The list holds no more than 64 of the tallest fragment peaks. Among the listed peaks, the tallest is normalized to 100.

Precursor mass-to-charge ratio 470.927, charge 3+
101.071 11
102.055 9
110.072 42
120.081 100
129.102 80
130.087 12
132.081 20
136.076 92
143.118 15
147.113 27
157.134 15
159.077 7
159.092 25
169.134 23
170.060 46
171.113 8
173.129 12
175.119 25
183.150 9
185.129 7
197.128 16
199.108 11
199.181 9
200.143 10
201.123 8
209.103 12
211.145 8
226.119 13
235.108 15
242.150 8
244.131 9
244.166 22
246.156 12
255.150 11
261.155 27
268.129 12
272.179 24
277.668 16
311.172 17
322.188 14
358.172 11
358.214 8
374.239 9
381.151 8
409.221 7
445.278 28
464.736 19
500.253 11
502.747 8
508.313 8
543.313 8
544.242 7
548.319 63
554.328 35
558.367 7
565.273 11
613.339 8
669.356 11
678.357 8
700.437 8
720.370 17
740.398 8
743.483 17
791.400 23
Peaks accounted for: 147.113 = y(1) | 244.166 = y(2) | 554.328 = y(5) | 277.668 = y(5) 2+ | 669.356 = y(6) | 740.398 = y(7) | 201.123 = b(2) | 508.313 = b(5) | 129.102 = y(1)-H2O | 130.087 = y(1)-NH3 | 173.129 = a(2) | 311.172 = int PVN | 544.242 = int PPYAD | 136.076 = immonium Y
Putative peptide: ISLPPYADPVNPK
Confidence in the match: 85%
Close rivals: ISIPPYADPVNPK - 15%
PTMs: none; Chemical formula: C66H103N15O19; Share of listed intensity explained: 29%

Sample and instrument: The specimen is from Maribacter sp. MAR_2009_72. Conditions of this sample: strain: MAR_2009_72 (DSM 29384); material: cells; medium: HaHa_100V with 0.3 g/L casamino acids; treatment: galactose; dose: 2 g/L; time: harvest at OD600 0.25. Protease for the digest: trypsin. Instrument: Q Exactive HF (fragmentation by HCD).